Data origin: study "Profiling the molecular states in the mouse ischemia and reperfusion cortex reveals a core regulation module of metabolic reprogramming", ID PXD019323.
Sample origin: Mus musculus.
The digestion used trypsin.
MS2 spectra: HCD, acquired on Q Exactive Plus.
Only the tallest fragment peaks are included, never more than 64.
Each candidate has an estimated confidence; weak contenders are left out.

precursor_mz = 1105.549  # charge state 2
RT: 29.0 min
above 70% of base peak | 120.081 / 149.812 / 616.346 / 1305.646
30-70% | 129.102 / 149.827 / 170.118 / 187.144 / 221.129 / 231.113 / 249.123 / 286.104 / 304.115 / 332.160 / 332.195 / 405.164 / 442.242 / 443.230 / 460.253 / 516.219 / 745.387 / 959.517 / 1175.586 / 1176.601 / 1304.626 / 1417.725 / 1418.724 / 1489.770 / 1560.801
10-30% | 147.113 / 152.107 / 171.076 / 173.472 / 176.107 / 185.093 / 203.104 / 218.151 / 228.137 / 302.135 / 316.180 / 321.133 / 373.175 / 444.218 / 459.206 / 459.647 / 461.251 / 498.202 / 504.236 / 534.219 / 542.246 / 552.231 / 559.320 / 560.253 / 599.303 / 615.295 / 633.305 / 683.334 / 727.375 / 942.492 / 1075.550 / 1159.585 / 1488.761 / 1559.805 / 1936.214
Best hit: FTTSDVAAIETDK(hib)EGVQNAK - probable, 90%
Mods: hydroxyisobutyrylation on K13; Chemical formula: C94H152N24O37; Explained intensity: 59%; Cleavages seen: 15 of 19; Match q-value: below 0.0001; Source protein: Hexokinase-1 (Hk1, P17710); Protein's organism: Mus musculus; Precursor neutral mass: 2209.083 Da; Order not shown by the fragments: F1-T2, T3-D5, T11-D12
Matched peaks:
ion	m/z
imm F	120.08
y1-H2O	129.10
y1	147.11
internal TT-H2O	185.09
internal TT	203.10
y2	218.15
a2	221.13
internal VQ	228.14
b2-H2O	231.11
b2	249.12
internal TSD-H2O	286.10
internal SDV	302.14
internal TSD	304.12
b3-H2O	332.16
y3	332.20
internal SDVA	373.18
internal TTSD	405.16
y4-H2O	442.24
y4-NH3	443.23
y4	460.25
b5-H2O	534.22
b5	552.23
y5	559.32
y6	616.35
y7-H2O	727.38
y7	745.39
y8-NH3	942.49
y8	959.52
y10	1175.59
y11	1304.63
y12	1417.73
y12 isotope	1418.72
y13	1488.76
y14	1559.81
y14 isotope	1560.80